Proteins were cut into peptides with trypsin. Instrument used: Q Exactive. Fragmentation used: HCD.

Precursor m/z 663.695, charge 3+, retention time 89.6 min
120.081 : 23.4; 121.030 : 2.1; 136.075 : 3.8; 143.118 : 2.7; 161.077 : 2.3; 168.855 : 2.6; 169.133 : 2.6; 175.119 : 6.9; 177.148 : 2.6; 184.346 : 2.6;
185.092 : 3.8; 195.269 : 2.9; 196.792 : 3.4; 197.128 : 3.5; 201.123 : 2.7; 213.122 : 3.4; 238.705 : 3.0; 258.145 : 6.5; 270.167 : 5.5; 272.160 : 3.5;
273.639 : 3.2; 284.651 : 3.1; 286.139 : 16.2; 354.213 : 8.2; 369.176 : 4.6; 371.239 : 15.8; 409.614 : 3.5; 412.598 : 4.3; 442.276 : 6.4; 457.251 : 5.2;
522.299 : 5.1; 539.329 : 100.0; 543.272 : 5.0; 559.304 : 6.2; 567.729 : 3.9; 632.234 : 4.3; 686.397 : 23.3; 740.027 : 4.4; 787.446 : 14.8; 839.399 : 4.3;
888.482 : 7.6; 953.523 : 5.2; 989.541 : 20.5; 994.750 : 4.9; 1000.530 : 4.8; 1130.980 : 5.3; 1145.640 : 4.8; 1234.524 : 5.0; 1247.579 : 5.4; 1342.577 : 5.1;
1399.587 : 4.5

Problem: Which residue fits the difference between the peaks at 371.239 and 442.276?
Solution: A gap of 71.037 fits alanine (A), residue mass 71.037.

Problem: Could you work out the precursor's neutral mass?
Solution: M = (m/z − 1.00728) × 3 = 1988.063 Da.

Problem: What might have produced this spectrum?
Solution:
1) DGLTGVSTLGVTTTFPAPVR [0.99]

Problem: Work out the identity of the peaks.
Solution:
175.119 → y1
371.239 → y3
442.276 → y4
539.329 → y5
270.167 → y5++
686.397 → y6
787.446 → y7
989.541 → y9
286.139 → b3
543.272 → b6
1000.530 → b11
354.213 → y3-NH3
522.299 → y5-NH3
369.176 → b4-H2O
258.145 → a3
169.133 → int(PV-CO)
197.128 → int(PV)
201.123 → int(VT)
272.160 → int(GLT)
120.081 → immonium F

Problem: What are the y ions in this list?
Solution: y1, y3, y4, y5, y6, y7 and y9.

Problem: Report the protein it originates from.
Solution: RHS repeat protein (THSYN_14500, A0A2K8U8Y4), residues 676 to 695.